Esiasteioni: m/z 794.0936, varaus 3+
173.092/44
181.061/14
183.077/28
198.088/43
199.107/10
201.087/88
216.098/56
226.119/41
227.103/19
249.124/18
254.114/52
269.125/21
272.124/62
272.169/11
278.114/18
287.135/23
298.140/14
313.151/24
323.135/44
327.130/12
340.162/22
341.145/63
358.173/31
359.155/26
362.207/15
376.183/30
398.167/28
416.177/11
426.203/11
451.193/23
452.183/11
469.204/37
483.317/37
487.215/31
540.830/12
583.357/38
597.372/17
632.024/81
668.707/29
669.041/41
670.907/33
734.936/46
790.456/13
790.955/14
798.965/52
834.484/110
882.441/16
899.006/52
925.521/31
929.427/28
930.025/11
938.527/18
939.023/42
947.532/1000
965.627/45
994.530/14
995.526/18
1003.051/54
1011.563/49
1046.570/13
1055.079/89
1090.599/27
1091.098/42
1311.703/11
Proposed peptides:
1. EAASQPEAQQFIDLLRPLTPR: confident, 99%
PTMs: none
Calculated mass: 2379.2547 Da
Matched intensity: 81%
Protein: Sulfite reductase [NADPH] flavoprotein alpha-component (cysJ, Q7N8L6)
Location: 367-387
Organism: Photorhabdus laumondii
Measured neutral mass: 2379.259 Da
Assignments: 173.092 a2, 183.077 b2-H2O, 198.088 int SQ-H2O, 199.107 int TP, 201.087 b2, 216.098 int SQ, 226.119 int QP, 227.103 int PE, 254.114 b3-H2O, 269.125 int ASQ-H2O, 272.124 b3, 272.169 y2, 287.135 int ASQ, 298.140 int PEA, 313.151 int SQP, 341.145 b4-H2O, 358.173 int AASQ, 359.155 b4, 376.183 int FID, 426.203 int QPEA, 469.204 b5-H2O, 483.317 y8²⁺, 487.215 b5, 540.830 y9²⁺, 583.357 y5, 597.372 y10²⁺, 670.907 y11²⁺, 734.936 y12²⁺, 790.456 y13-NH3²⁺, 790.955 y13-NH3²⁺ M+1, 798.965 y13²⁺, 834.484 y14²⁺, 899.006 y15²⁺, 938.527 y16-H2O²⁺, 939.023 y16-NH3²⁺, 947.532 y16²⁺, 965.627 y8, 995.526 b18-H2O²⁺, 1003.051 y17-NH3²⁺, 1011.563 y17²⁺, 1090.599 y19²⁺, 1091.098 y19²⁺ M+1

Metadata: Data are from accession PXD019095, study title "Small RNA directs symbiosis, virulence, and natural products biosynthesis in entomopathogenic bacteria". In terms of species, the sample is from Photorhabdus laumondii. Protease: trypsin. Mass spectrometer: Q Exactive.